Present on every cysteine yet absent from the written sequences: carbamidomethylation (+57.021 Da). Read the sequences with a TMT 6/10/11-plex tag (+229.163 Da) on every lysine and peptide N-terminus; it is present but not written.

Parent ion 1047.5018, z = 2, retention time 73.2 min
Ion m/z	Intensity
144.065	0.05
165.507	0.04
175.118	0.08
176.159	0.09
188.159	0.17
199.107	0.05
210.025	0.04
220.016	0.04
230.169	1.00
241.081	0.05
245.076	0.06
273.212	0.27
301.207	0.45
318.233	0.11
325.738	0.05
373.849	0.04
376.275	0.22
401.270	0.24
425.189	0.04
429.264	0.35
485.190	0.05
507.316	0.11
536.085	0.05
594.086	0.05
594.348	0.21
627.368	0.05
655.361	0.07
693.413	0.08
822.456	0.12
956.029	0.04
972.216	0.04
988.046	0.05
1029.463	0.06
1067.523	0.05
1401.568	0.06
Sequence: AQPEEEDEDEVSMK
Confidence: confident
Also possible: nothing close
Mods: only the fixed ones; Monoisotopic mass: 2092.9876 Da; Error: +0.7 ppm; Explained intensity: 74%; Cleavages seen: 8 of 13; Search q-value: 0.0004; Taxon: Homo sapiens; Measured neutral mass: 2092.989 Da; Residues the ladder does not order: P3-E4, E5-D9
Peaks accounted for: whole tag at 230.169, b1+ at 301.207, b2+ at 429.264, a1+ at 273.212, a2+ at 401.270, y1+ at 376.275, y3+ at 594.348, y5+ at 822.456, y2+ at 507.316, y4+ at 693.413, b4+ at 655.361, b10+ at 1401.568, int(ED) at 245.076, a4+ at 627.368, int(PEEE) at 485.190

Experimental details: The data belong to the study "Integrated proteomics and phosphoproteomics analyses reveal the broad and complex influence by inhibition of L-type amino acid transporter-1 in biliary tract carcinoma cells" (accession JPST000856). Origin (species): Homo sapiens. The protease here was trypsin. Recorded on Q Exactive.